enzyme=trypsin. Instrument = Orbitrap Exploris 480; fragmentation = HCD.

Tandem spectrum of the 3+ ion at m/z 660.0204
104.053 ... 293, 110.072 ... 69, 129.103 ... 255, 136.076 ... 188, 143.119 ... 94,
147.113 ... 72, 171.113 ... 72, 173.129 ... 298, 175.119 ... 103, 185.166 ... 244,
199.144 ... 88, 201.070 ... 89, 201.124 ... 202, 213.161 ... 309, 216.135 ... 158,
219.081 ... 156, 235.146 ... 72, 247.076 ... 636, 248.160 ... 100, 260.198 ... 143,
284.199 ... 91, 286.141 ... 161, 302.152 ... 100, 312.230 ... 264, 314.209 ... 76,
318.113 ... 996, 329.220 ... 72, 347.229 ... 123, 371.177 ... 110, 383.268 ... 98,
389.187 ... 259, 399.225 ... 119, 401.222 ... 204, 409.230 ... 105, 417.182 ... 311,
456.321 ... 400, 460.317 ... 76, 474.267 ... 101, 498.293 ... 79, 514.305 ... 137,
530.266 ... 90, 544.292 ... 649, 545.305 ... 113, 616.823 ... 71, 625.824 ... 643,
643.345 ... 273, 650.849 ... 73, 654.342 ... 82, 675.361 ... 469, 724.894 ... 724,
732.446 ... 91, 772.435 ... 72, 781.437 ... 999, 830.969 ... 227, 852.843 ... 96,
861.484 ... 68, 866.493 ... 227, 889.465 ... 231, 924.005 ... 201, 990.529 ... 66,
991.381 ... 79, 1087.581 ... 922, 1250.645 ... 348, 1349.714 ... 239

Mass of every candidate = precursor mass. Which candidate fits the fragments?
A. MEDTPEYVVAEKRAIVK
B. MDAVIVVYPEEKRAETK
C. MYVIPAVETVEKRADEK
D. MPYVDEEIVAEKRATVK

It is B, MDAVIVVYPEEKRAETK.

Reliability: 99%
Peak identities:
781.437  y13 2+
318.113  b3
1087.581  y9
724.894  y12 2+
544.292  y9 2+
625.824  y10 2+
247.076  b2
675.361  y11 2+
1250.645  y10
417.182  b4
213.161  int. VI
104.053  immonium M
312.230  int. VIV
389.187  a4
129.103  y1-H2O
185.166  int. VI-CO
1349.714  y11
866.493  y15 2+
830.969  y14 2+
924.005  y16 2+
136.076  immonium Y
286.141  int. DAV
219.081  a2
399.225  int. DAVI
248.160  y2
383.268  int. AVIV
143.119  int. AV-CO
284.199  int. AVI
732.446  y6
530.266  b5
199.144  int. VV
654.342  precursor-NH3 3+
147.113  y1
171.113  int. AV
772.435  y13-H2O 2+
616.823  y10-H2O 2+
861.484  y7
990.529  y8